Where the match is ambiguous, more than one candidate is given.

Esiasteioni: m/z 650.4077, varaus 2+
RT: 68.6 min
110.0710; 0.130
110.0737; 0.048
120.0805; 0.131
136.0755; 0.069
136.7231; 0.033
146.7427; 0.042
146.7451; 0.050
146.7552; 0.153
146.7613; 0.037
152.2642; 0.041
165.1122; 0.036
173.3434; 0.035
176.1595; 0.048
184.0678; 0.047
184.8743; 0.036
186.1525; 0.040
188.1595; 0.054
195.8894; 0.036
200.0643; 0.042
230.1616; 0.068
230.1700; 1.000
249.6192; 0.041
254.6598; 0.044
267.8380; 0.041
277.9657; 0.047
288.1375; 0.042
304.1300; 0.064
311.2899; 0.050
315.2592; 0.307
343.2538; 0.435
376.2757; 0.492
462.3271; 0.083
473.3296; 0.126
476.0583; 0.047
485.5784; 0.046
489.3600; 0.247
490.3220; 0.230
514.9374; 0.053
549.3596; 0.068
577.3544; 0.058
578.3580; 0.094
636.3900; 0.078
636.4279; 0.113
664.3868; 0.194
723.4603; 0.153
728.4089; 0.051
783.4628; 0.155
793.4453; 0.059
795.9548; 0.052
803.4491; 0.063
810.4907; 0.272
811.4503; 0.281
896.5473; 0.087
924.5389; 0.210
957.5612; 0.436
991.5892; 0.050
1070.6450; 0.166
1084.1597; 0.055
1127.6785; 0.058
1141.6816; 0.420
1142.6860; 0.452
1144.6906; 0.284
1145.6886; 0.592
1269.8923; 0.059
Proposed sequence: (tmt)-LFSSFLK(tmt)
Conf.: confident
Could also be: nothing close
Precursor error: +0.3 ppm
Bonds covered: 6 of 6
Protein match: Protein 4.1 (EPB41, P11171)
Location: 82-88
Protein's organism: Homo sapiens
Precursor neutral mass: 1298.801 Da
Residues whose order the peaks leave open: none
Identified fragments:
- 120.0805: imm F
- 230.1700: cleaved tag
- 315.2592: a1
- 343.2538: b1
- 376.2757: y1
- 462.3271: a2
- 489.3600: y2
- 490.3220: b2
- 549.3596: a3
- 577.3544: b3
- 636.3900: a4
- 636.4279: y3
- 664.3868: b4
- 723.4603: y4
- 783.4628: a5
- 793.4453: b5-H2O
- 810.4907: y5
- 811.4503: b5
- 896.5473: a6
- 924.5389: b6
- 957.5612: y6

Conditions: Origin (species): Homo sapiens. Cleavage enzyme: trypsin. The fragmentation method was HCD, and the measurements were made on LTQ Orbitrap.